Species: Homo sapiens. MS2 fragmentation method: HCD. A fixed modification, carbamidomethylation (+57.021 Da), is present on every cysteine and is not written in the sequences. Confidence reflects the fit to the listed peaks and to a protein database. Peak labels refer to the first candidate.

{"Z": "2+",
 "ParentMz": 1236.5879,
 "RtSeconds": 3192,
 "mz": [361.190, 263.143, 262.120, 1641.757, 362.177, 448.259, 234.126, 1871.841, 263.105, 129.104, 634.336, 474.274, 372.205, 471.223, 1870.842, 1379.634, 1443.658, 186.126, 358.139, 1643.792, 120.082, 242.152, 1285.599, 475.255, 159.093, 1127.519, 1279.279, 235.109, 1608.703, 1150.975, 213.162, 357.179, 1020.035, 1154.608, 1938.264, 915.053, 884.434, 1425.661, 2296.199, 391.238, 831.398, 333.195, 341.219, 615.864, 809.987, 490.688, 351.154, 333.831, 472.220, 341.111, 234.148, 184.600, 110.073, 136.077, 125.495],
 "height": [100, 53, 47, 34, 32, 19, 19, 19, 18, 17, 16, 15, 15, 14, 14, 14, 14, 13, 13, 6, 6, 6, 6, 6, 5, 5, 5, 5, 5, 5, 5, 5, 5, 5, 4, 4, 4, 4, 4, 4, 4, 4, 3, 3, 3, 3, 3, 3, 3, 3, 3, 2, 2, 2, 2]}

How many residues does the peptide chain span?
24 amino acid residues.

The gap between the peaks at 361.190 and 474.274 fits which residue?
The interval measures 113.084 and matches leucine or isoleucine (L/I), residue mass 113.084.

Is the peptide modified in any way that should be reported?
No modifications to list.

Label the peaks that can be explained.
263.143: y2 +PF, 391.238: y3 +K, 448.259: y4 +G, 634.336: y5 +W, 884.434: y7 +SY, 1127.519: y10 +GGE, 1285.599: y12 +GT, 1443.658: y14 +GT, 1641.757: y16 +PT, 1870.842: y19 +GGD, 262.120: b2 +NF, 361.190: b3 +V, 474.274: b4 +I, 831.398: b8, 1425.661: y14-H2O, 234.126: a2, 333.195: a3, 186.126: internal-GK, 213.162: internal-VI, 242.152: internal-IQ, 341.219: internal-VIQ, 357.179: internal-PTGT, 358.139: internal-QGGD, 372.205: internal-WGK, 120.082: imm. F, 136.077: imm. Y, 159.093: imm. W, 1871.841: y19 M+1

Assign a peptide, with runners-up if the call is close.
NFVIQGGDPTGTGTGGESYWGKPF
Assignment confidence: firm